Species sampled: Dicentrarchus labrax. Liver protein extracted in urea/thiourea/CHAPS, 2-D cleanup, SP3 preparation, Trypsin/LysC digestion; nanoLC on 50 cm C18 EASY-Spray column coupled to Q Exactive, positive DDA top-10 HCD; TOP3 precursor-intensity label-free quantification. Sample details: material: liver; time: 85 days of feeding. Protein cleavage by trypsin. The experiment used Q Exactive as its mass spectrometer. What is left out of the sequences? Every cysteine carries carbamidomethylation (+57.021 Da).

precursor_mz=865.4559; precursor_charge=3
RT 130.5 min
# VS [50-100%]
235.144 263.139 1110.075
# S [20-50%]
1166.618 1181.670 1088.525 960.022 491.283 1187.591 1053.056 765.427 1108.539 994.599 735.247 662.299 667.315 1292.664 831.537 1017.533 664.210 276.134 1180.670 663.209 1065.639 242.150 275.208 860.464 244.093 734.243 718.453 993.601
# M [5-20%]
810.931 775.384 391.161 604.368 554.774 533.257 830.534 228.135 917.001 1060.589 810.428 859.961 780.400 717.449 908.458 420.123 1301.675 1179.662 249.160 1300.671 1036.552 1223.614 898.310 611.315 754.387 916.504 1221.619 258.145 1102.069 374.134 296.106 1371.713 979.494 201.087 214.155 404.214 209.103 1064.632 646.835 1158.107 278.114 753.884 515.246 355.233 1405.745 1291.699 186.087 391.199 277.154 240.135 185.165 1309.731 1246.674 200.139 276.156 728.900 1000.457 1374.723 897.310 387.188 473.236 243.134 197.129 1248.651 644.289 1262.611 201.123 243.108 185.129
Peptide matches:
#1 VYLNADSLVLNLQDRDSYNLLR	0.99
Molecular formula: C114H184N32O37
Calculated mass: 2593.3500 Da
Mass error: -1.6 ppm
Share of listed intensity explained: 32%
Bonds covered: 11 of 21
Explained peaks:
| m/z | ion |
|---|---|
| 765.427 | y6 |
| 1036.552 | y8 |
| 753.884 | y12++ |
| 810.428 | y13++ |
| 859.961 | y14++ |
| 916.504 | y15++ |
| 960.022 | y16++ |
| 1017.533 | y17++ |
| 1053.056 | y18++ |
| 1110.075 | y19++ |
| 1166.618 | y20++ |
| 263.139 | b2 |
| 1262.611 | y10-NH3 |
| 1374.723 | y11-H2O |
| 1158.107 | y20-NH3++ |
| 473.236 | b4-NH3 |
| 235.144 | a2 |
| 387.188 | ADSL internal |
| 391.199 | YLN internal |
| 754.387 | y12++ 13C |
| 810.931 | y13++ 13C |
| 860.464 | y14++ 13C |
| 917.001 | y15++ 13C |